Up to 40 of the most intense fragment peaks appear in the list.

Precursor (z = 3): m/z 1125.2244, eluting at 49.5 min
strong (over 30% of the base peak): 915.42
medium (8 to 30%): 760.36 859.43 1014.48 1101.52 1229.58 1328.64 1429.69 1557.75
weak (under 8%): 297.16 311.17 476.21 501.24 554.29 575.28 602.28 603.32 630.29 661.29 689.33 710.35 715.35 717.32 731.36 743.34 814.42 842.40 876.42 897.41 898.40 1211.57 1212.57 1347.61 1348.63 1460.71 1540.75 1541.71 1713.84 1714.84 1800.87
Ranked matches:
- VDFGGVNAVDSSAQLLSGVQTVQSVPTSEYYR [99%]
Modifications: none
Molecular formula: C147H229N39O52
Calculated mass: 3372.6474 Da
Matched intensity: 85%
Bond coverage: 19 of 31
Protein: Fondue, isoform B (fon, Q9VIX7)
Location: 205-236
Order not shown by the fragments: V1-G5, D10-Q14, G18-V19, P26-T27, Y30-R32
Assignments: 501.24 -> y3 | 630.29 -> y4 | 717.32 -> y5 | 915.42 -> y7 | 1014.48 -> y8 | 1101.52 -> y9 | 1229.58 -> y10 | 1328.64 -> y11 | 1429.69 -> y12 | 715.35 -> y12 2+ | 1557.75 -> y13 | 1713.84 -> y15 | 1800.87 -> y16 | 476.21 -> b5 | 575.28 -> b6 | 689.33 -> b7 | 760.36 -> b8 | 859.43 -> b9 | 1347.61 -> b14 | 1460.71 -> b15 | 897.41 -> y7-H2O | 898.40 -> y7-NH3 | 1211.57 -> y10-H2O | 743.34 -> b8-NH3 | 842.40 -> b9-NH3 | 1714.84 -> y15 isotope

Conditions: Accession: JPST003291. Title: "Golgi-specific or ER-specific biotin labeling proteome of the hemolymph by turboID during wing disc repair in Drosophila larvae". The sample was taken from Drosophila melanogaster. The digestion used trypsin. Instrument = Q Exactive; fragmentation = HCD.